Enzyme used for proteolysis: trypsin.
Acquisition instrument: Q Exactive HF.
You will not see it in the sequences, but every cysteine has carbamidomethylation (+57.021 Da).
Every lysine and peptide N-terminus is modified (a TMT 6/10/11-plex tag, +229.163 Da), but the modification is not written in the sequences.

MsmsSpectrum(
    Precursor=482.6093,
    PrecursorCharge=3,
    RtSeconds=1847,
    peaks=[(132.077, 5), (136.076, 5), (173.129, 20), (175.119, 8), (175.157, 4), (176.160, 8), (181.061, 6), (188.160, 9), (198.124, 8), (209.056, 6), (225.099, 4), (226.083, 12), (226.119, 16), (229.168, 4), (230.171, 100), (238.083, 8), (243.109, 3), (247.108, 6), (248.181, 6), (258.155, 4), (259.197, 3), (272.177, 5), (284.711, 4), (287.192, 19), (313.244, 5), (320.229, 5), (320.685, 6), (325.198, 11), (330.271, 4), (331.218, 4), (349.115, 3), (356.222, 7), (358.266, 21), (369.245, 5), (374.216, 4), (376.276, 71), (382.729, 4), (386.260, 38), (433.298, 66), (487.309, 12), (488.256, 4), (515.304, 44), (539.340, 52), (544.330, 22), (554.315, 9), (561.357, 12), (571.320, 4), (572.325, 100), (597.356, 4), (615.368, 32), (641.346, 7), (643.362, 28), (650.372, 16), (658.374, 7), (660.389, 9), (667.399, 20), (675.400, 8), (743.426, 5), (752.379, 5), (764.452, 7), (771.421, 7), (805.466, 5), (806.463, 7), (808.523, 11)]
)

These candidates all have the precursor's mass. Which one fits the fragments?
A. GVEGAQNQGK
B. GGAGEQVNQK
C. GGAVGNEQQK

Option A. b and y ion matches: 10 for A, 2 for B and 2 for C.

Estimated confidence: 99%
Fragment ions: 572.325 b4+, 230.171 intact tag, 376.276 y1+, 433.298 y2+, 515.304 b3+, 386.260 b2+, 615.368 a5+, 643.362 b5+, 544.330 y3-NH3+, 358.266 a2+, 287.192 b1+, 561.357 y3+, 487.309 a3+, 554.315 b4-H2O+, 675.400 y4+, 771.421 b6+, 658.374 y4-NH3+, 743.426 a6+, 243.109 internal QN, 259.197 a1+